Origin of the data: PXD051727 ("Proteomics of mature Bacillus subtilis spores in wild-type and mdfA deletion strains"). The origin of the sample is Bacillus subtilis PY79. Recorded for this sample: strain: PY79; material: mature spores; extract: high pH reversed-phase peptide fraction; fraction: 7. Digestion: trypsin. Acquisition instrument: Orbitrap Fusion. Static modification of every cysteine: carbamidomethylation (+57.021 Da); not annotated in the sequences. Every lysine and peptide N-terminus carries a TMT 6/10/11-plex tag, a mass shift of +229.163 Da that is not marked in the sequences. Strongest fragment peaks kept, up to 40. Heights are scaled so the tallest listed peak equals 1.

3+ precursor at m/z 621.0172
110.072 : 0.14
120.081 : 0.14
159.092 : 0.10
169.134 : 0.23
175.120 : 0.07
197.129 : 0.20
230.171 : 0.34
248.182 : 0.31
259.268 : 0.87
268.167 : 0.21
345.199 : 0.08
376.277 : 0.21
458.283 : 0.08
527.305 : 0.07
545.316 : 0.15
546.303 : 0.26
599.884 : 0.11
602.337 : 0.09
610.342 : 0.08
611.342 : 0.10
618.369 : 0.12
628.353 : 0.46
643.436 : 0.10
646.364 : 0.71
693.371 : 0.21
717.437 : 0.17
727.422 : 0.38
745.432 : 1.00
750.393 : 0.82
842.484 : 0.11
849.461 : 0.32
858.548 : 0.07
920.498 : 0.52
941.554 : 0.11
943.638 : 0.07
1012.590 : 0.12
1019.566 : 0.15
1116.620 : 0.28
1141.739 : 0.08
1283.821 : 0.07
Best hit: DLSTVPVAVGFGISNR [almost certain]
Molecular formula: C80[13C]4H138N21[15N]O25 | Monoisotopic mass: 1860.0308 Da | Bond coverage: 12 of 15 | Protein: Tryptophan synthase alpha chain (trpA, A3F3G4) | Precursor neutral mass: 1860.030 Da | Residues the ladder does not order: G12-N15
Ions assigned:
  175.120 y1
  546.303 y5
  693.371 y6
  750.393 y7
  849.461 y8
  920.498 y9
  1019.566 y10
  1116.620 y11
  345.199 b1
  458.283 b2
  545.316 b3
  646.364 b4
  745.432 b5
  842.484 b6
  941.554 b7
  1012.590 b8
  527.305 b3-H2O
  628.353 b4-H2O
  727.422 b5-H2O
  618.369 a4
  717.437 a5
  169.134 int(VP-CO)
  197.129 int(VP)
  268.167 int(PVA)
  120.081 Imm-F
  230.171 intact tag